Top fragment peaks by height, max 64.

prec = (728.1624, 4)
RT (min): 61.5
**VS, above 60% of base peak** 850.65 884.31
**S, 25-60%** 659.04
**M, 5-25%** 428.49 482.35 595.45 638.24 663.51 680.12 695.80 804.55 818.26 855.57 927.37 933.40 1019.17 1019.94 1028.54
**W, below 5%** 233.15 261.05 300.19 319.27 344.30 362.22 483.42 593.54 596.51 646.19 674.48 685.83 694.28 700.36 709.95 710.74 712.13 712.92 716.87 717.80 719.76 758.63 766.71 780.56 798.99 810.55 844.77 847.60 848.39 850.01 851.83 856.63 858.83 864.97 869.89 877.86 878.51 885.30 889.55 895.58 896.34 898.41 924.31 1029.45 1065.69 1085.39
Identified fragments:
y4: 482.35
y5 +I: 595.45
y6 +Y: 758.63
y7 +P: 855.57
y7 2+: 428.49
y22 3+: 884.31
b3 +IFT: 362.22
b17 2+: 1028.54
y4 iso1: 483.42
y5 iso1: 596.51
y7 iso1: 856.63
Ranked matches:
* IFTPLLH[Carbamidomethyl]QIELEKPKPIPYIYGSR | 0.30
* IFTPLLHQIELE[Carbamidomethyl]KPKPIPYIYGSR | 0.15
* IFTPLLHQIE[Carbamidomethyl]LEKPKPIPYIYGSR | 0.10
* IFTPLLHQIELEK[Carbamidomethyl]PKPIPYIYGSR | 0.10
* other | 0.35
Observed mass: 2908.620 Da

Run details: Species sampled: Homo sapiens. Sample conditions: genotype: G6PD site-specific acetyl-lysine K89; extract: in-gel trypsin digest of G6PD band. Peptides were produced with trypsin as the protease. Setup: LTQ Orbitrap, CID. Fragment m/z values are accurate only to about 0.5.